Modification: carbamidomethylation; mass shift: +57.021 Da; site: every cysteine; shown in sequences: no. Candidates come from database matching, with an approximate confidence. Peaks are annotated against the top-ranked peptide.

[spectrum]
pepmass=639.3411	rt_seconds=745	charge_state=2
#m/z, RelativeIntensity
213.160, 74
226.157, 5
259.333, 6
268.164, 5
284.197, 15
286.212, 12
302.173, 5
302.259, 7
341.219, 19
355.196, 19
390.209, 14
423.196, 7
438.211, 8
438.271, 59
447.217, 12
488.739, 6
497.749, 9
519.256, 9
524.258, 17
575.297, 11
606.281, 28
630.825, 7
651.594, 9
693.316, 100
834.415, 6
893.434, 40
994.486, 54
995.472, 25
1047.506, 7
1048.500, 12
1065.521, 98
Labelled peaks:
  390.209 y3
  519.256 y4
  606.281 y5
  693.316 y6
  893.434 y7
  447.217 y7++
  994.486 y8
  497.749 y8++
  1065.521 y9
  213.160 b2
  284.197 b3
  438.211 y7-H2O++
  488.739 y8-H2O++
  1047.506 y9-H2O
  1048.500 y9-NH3
  524.258 y9-H2O++
  630.825 precursor-NH3++
  302.173 TK[+72.0211] internal
Ranked matches:
#1 VIATK[+72.0211]SSEQSR (prob. 75%)
Precursor neutral mass: 1276.668 Da

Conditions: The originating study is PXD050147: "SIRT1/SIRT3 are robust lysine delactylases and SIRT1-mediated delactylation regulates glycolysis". The sample material stems from Homo sapiens. Sample conditions: strain: HepG2; material: cells; health: hepatoblastoma; genotype: SIRT1 knockout; extract: lysine lactylation peptide enrichment (pan anti-Kla). Enzymatic digestion was performed using trypsin. Measured on Q Exactive HF (HCD).